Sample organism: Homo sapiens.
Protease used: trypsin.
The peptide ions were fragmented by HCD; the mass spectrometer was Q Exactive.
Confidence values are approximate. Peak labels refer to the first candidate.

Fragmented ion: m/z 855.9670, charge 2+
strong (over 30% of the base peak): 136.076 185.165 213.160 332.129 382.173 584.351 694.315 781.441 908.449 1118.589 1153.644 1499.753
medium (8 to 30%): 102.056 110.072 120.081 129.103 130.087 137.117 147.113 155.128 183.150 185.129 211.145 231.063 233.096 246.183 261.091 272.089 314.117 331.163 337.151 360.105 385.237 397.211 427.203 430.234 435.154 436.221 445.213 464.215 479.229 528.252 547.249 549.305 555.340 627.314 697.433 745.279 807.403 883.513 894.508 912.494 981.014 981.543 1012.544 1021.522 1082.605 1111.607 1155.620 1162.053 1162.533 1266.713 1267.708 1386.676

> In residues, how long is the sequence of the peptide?
The peptide is 16 residues long.

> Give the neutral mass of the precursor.
Neutral mass: 1709.919 Da; formula: (m/z − 1.00728) × 2.

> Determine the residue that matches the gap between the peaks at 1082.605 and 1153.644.
The distance between the peaks is 71.039, which fits the residue mass of alanine (A), 71.037.

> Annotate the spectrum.
- y1 +K(+8), 155.128
- y3 +MV, 385.237
- y5 +GI, 555.340
- y7 +PE, 781.441
- y10 +TSL, 1082.605
- y11 +A, 1153.644
- b2 +EM, 261.091
- b3 +A, 332.129
- b4 +L, 445.213
- y1-H2O, 137.117
- b3-H2O, 314.117
- b4-H2O, 427.203
- b9-H2O, 912.494
- a1, 102.056
- a2, 233.096
- int. LPEG, 397.211
- int. PEGIM, 528.252

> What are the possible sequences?
EMALLATSLPEGIMVK(+8) (prob. 99%)

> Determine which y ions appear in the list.
y1, y3, y5, y7, y10 and y11.

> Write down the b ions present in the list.
b2, b3 and b4.